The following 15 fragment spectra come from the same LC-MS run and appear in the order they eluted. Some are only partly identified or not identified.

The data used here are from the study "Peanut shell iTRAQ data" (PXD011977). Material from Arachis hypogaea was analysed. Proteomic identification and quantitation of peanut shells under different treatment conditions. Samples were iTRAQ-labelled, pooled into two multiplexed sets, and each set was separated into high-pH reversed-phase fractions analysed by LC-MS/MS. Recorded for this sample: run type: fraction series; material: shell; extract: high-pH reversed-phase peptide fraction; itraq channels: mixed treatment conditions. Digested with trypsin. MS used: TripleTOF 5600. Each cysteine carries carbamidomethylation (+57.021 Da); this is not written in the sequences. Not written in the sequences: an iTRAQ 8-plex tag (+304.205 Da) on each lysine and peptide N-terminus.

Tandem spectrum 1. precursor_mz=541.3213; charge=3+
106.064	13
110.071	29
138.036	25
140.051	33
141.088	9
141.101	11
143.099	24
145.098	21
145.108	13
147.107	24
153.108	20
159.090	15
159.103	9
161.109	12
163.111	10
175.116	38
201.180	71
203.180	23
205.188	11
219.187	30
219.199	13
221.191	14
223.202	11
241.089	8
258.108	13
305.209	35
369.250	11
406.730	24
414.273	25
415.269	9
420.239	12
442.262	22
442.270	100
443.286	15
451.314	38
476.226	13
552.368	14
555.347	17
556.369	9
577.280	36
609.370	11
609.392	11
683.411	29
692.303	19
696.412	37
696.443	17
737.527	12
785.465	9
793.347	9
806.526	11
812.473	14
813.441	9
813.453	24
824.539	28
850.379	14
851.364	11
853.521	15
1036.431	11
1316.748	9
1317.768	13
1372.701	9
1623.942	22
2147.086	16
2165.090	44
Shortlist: {"HIQEISGTK selected as M+1": "99%"}
Bond coverage: 8 of 8
Explained peaks:
- b1, 442.27
- y1, 451.31
- y4, 696.41
- cleaved tag, 305.21
- b3, 683.41
- imm. H, 110.07
- a1, 414.27
- b4^2, 406.73
- b2, 555.35
- y2, 552.37
- y3, 609.39

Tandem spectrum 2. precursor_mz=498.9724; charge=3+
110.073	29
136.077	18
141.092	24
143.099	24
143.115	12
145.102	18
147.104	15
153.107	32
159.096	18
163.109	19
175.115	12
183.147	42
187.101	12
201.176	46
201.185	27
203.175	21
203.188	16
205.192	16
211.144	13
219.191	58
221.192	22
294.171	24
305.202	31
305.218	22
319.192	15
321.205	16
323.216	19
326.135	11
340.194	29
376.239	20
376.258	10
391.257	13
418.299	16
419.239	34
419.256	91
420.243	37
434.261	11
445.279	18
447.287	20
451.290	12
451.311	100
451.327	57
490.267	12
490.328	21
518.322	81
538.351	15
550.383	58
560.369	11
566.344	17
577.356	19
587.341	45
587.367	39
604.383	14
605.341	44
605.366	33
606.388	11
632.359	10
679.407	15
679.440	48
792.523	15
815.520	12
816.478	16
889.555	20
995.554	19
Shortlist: {"NVSPIEVK selected as M+1": "99%"}
Bond coverage: 7 of 7
Explained peaks:
- y1, 451.31
- b1, 419.26
- b2, 518.32
- y2, 550.38
- y3, 679.44
- b3-H2O, 587.34
- b3, 605.37
- a2, 490.33
- y5, 889.56
- a3, 577.36
- y5^2, 445.28
- y4, 792.52
- a1, 391.26

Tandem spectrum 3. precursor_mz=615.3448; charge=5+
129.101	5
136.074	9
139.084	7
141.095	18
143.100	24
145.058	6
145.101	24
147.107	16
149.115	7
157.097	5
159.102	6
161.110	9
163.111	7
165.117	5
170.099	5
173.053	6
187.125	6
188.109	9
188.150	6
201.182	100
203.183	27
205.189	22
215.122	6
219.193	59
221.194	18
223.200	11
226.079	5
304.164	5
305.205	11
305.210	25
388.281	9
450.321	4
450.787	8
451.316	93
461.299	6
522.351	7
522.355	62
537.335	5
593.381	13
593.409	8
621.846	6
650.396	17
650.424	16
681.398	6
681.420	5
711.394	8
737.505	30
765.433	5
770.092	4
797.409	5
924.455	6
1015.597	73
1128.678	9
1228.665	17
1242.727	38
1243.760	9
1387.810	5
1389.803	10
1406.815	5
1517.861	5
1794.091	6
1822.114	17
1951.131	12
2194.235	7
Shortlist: {"KYDLNFKEENNN(+0.98)GAAK": "85%", "something unlisted": "15%"}
Mass error: -2.8 ppm | Bond coverage: 14 of 15
Explained peaks:
- y1, 451.32
- b3, 1015.60
- y2, 522.36
- b5, 1242.73
- b1, 737.51
- cleaved tag, 305.21
- b7, 1822.11
- y4, 650.42
- y3, 593.38
- b8, 1951.13
- b6, 1389.80
- b4, 1128.68
- imm. Y, 136.07
- b2^2, 450.79
- b10, 2194.24
- a7, 1794.09
- y5, 765.43
- b11^3, 770.09

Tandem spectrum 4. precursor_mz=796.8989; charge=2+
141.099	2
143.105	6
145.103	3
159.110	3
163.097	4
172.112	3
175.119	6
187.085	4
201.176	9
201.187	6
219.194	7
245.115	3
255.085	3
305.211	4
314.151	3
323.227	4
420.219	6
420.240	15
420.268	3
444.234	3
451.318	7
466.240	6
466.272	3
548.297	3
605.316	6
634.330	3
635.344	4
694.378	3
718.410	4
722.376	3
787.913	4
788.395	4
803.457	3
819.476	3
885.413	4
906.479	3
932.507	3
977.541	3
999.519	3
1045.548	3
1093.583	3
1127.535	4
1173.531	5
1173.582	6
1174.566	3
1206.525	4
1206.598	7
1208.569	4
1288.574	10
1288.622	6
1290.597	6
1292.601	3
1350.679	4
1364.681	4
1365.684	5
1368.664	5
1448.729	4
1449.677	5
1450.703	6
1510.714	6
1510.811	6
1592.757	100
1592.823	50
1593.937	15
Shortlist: {"DQSSYLQ(+0.98)GFSR": "50%", "something unlisted": "50%"}
Explained peaks:
- b1, 420.24
- y4, 466.24
- y1, 175.12
- y10, 1173.53
- b7, 1127.54
- cleaved tag, 305.21
- parent-NH3^2, 788.40
- b5, 885.41
- b2, 548.30
- b4, 722.38

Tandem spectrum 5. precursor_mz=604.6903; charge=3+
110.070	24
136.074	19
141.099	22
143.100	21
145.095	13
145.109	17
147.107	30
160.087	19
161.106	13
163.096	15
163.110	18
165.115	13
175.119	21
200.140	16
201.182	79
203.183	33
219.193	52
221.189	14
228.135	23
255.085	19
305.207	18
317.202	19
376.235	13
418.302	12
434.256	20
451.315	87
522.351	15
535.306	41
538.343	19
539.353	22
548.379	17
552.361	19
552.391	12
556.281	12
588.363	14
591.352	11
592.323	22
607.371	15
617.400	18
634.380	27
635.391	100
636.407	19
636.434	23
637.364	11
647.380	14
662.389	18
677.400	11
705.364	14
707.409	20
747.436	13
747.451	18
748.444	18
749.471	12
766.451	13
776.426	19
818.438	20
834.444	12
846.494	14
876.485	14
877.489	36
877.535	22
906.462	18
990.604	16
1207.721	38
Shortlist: {"ETVLELN(+0.98)APSK selected as M+2": "45%", "ETVLELNAPSK selected as M+3": "45%"}
Either deamidation, or the instrument picked a heavier isotope.
Explained peaks, assuming the first:
- y3, 635.39
- y1, 451.32
- b2, 535.31
- b5+i, 877.49
- b3, 634.38
- b1, 434.26
- y2, 538.34
- b4, 747.45
- y3-H2O, 617.40
- b5, 876.49

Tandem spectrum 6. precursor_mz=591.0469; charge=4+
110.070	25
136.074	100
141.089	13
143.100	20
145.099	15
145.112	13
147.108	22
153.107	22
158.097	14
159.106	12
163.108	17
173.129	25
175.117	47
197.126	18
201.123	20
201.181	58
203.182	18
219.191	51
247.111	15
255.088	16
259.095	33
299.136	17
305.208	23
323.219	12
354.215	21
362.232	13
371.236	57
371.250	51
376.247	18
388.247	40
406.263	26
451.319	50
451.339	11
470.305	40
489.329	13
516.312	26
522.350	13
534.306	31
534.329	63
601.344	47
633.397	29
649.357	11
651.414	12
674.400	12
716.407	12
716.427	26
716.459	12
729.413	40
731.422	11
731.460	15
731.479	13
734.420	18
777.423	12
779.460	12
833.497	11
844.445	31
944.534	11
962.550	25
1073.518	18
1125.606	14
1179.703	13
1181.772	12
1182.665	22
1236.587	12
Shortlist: {"TQVTVEYYNDN(+0.98)GAMVPVR": "98%"}
Mass error: -1.7 ppm | Bond coverage: 13 of 17
Explained peaks:
- imm. Y, 136.07
- b2, 534.33
- y3, 371.24
- y1, 175.12
- y5, 601.34
- y4, 470.31
- y7, 729.41
- y8, 844.45
- b3, 633.40
- b1, 406.26
- b2-H2O, 516.31
- b4-H2O, 716.43
- int VT-CO, 173.13
- b6, 962.55
- y3-NH3, 354.22
- int VT, 201.12
- y10, 1073.52
- b7, 1125.61
- y11, 1236.59
- b6-H2O, 944.53
- b5, 833.50

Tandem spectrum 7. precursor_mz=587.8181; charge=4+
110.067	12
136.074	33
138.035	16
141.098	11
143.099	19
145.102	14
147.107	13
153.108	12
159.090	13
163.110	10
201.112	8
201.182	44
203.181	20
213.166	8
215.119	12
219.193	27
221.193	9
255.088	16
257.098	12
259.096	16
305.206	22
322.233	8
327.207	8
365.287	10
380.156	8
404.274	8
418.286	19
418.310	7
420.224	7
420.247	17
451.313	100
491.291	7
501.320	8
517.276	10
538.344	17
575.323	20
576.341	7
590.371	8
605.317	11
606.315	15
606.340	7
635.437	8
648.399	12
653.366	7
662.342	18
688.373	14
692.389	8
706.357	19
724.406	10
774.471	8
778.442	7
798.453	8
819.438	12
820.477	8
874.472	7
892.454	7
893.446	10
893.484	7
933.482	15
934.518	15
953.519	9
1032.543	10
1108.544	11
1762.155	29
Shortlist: {"DGQTLNVLVTYDAN(+0.98)SK selected as M+1": "80%", "something unlisted": "20%"}
Explained peaks:
- y1, 451.31
- imm. Y, 136.07
- b4, 706.36
- b1, 420.25
- y2, 538.34
- b6, 933.48
- b3+i, 606.32
- b5, 819.44
- b3, 605.32
- y4, 724.41
- b7, 1032.54
- y5^2, 420.22
- y3, 653.37

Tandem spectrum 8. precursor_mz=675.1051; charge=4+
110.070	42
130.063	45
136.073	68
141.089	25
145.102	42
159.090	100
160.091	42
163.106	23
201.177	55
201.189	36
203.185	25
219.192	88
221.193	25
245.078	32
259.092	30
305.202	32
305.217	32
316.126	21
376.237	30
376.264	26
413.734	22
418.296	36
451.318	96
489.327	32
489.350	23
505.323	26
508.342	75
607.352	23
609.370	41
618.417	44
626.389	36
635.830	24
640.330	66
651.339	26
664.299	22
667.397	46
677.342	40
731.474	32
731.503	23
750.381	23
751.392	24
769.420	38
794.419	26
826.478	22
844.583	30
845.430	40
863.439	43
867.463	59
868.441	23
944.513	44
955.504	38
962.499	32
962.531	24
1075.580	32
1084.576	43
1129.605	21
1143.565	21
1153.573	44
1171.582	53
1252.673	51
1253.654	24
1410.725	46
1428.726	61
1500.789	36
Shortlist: {"AIHAEEESVTGAWELCTGK selected as M+1": "98%"}
Bond coverage: 13 of 18
Explained peaks:
- imm. W, 159.09
- y1, 451.32
- y2, 508.34
- b11, 1428.73
- b8, 1171.58
- b11-H2O, 1410.73
- b8-H2O, 1153.57
- b7, 1084.58
- imm. H, 110.07
- b10-H2O^2, 677.34
- b6, 955.50
- y4, 769.42
- b3, 626.39
- y3^2, 305.20
- b2, 489.33
- b9^2, 635.83
- b12^2, 750.38
- b5, 826.48
- b5^2, 413.73

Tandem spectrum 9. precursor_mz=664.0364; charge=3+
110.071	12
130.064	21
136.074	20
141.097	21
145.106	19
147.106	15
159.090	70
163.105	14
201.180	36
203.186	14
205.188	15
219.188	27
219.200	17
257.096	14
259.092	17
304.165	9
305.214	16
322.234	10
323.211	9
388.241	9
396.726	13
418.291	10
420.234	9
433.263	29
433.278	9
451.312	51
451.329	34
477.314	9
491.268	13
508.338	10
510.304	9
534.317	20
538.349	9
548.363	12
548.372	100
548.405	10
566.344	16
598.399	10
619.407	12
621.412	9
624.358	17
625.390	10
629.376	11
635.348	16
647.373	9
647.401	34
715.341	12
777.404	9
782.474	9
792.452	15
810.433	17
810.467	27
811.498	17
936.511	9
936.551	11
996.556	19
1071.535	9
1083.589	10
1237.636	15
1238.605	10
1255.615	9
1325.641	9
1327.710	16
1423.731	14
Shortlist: {"QTLYWSATWPK selected as M+1": "99%"}
Bond coverage: 8 of 10
Explained peaks:
- y2, 548.37
- imm. W, 159.09
- y1, 451.31
- b3, 647.40
- b4, 810.47
- imm. Y, 136.07
- b2, 534.32
- b5, 996.56
- cleaved tag, 305.21
- b4-H2O, 792.45
- b8-H2O, 1237.64
- b9-H2O, 1423.73
- a3, 619.41
- b6, 1083.59
- b1, 433.28
- a4, 782.47

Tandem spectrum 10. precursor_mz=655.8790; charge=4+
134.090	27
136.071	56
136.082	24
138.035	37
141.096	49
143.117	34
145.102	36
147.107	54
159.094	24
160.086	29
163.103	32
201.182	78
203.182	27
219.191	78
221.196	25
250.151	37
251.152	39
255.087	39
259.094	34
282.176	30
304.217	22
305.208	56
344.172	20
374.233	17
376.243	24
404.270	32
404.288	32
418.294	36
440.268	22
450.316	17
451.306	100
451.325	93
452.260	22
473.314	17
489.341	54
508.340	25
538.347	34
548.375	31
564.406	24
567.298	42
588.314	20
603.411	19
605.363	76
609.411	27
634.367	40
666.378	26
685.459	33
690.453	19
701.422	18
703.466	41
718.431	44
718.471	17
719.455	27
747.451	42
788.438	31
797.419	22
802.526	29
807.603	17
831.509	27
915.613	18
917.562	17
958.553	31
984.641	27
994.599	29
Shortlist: {"VSNIIYLDSPVGVGLSYSK selected as M+1": "99%"}
Bond coverage: 10 of 18
Explained peaks:
- y1, 451.33
- b3, 605.36
- b4, 718.43
- y2, 538.35
- b1, 404.29
- y6, 958.55
- y4, 788.44
- b6, 994.60
- b5, 831.51
- a4, 690.45
- y3, 701.42
- b2-H2O, 473.31

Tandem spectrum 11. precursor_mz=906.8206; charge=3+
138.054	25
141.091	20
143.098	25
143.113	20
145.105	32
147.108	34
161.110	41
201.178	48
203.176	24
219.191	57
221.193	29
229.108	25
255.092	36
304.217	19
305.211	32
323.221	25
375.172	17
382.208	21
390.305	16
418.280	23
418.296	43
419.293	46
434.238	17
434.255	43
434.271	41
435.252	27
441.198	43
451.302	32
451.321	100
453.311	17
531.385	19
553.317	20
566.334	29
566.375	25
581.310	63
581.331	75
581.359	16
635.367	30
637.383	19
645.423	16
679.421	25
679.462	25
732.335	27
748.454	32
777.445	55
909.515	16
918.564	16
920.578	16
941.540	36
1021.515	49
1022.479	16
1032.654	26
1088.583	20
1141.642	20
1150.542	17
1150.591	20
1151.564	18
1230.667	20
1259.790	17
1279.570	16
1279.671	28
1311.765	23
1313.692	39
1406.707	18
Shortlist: {"EFPVEDEQQGLSLDFLDK selected as M+1": "95%"}
Bond coverage: 11 of 17
Explained peaks:
- y1, 451.32
- b2, 581.33
- b4, 777.45
- b6, 1021.52
- b1, 434.26
- int PVED, 441.20
- y5, 941.54
- cleaved tag, 305.21
- y2, 566.33
- y3, 679.42
- y9, 1311.77
- y7, 1141.64
- b7, 1150.54

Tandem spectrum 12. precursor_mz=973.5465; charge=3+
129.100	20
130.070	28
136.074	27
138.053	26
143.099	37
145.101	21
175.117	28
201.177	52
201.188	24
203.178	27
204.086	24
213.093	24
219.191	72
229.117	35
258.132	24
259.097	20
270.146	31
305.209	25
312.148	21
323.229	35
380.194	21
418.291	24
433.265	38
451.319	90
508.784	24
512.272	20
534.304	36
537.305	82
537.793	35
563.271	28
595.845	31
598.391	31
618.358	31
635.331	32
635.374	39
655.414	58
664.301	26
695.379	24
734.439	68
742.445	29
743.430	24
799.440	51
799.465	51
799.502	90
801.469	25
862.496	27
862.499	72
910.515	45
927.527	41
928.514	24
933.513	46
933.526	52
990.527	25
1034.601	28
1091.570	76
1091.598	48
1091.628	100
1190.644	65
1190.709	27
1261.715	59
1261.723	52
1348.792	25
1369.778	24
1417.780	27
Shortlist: {"QTTVQATGVASSLVETIQGSGFK selected as M+1": "99%"}
Bond coverage: 15 of 22
Explained peaks:
- y1, 451.32
- b4, 734.44
- b10, 1261.72
- y3, 655.41
- b6, 933.53
- y5, 799.47
- b8, 1091.60
- y16-H2O^2, 933.51
- y6-NH3, 910.52
- y6, 927.53
- b3, 635.37
- b1, 433.27
- y2, 598.39
- y4, 742.45
- b7, 1034.60
- b12-H2O, 1417.78
- b5, 862.50
- y10, 1369.78

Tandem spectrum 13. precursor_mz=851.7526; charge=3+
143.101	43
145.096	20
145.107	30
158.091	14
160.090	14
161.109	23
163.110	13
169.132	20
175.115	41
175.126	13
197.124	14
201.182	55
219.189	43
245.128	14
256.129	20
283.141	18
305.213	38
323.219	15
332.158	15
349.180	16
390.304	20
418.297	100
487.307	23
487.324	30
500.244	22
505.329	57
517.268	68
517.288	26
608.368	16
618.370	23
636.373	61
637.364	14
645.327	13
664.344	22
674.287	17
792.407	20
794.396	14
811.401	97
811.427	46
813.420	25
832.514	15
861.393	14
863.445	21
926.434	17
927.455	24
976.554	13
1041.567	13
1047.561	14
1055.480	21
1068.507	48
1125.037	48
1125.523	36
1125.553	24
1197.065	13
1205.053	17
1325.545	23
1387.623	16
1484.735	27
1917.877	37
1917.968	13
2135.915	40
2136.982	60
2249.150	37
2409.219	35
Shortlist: unidentified

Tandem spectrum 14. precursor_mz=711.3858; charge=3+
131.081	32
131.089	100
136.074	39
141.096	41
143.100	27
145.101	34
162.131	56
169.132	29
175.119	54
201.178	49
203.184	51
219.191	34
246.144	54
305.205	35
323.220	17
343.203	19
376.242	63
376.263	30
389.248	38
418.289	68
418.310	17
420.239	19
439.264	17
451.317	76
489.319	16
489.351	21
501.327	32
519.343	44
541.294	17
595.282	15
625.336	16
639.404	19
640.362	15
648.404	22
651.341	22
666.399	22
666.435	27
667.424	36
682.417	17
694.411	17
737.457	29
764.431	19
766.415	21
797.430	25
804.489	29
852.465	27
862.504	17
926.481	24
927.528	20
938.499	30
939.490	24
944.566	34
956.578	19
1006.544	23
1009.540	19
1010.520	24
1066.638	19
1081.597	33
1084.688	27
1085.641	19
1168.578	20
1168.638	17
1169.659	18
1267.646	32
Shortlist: {"LTFAQN(+0.98)AAASSIFDTLR selected as M+1": "60%", "LTFAQNAAASSIFDTLR selected as M+2": "25%", "LTFAQ(+0.98)NAAASSIFDTLR selected as M+1": "5%"}
Either deamidation, or the instrument picked a heavier isotope.
Explained peaks, assuming the first:
- b1, 418.29
- y1, 175.12
- b2, 519.34
- y3, 389.25
- b2-H2O, 501.33
- y8, 938.50
- b4, 737.46
- y5, 651.34
- b3, 666.40
- b3-H2O, 648.40
- y9, 1009.54
- y6, 764.43

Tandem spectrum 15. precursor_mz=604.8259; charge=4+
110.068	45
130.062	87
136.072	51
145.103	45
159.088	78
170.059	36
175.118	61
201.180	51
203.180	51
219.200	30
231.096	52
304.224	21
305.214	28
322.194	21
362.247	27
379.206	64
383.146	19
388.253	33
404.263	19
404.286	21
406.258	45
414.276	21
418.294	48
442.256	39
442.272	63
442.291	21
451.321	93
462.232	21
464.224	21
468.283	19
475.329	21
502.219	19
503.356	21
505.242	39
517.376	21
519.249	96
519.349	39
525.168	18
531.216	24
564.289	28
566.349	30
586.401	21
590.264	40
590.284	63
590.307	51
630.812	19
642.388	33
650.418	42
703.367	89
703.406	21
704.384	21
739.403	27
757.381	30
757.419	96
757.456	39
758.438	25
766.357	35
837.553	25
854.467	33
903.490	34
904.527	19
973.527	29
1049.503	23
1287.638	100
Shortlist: {"HLSDPFGNN(+0.98)LLTVIAGSAER": "45%", "HLSDPFGN(+0.98)NLLTVIAGSAER": "30%", "HLSDPFGNNLLTVIAGSAER selected as M+1": "15%"}
Either deamidation, or the instrument picked a heavier isotope.
Explained peaks, assuming the first:
- b9, 1287.64
- b4, 757.42
- y5, 519.25
- y7, 703.37
- b4^2, 379.21
- b1, 442.27
- y6, 590.28
- y1, 175.12
- y9, 903.49
- b5, 854.47
- b3, 642.39
- cleaved tag, 305.21
- b4-H2O, 739.40
- int PFGNN(+0.98), 531.22
- a1, 414.28
- y4, 462.23
- y5-NH3, 502.22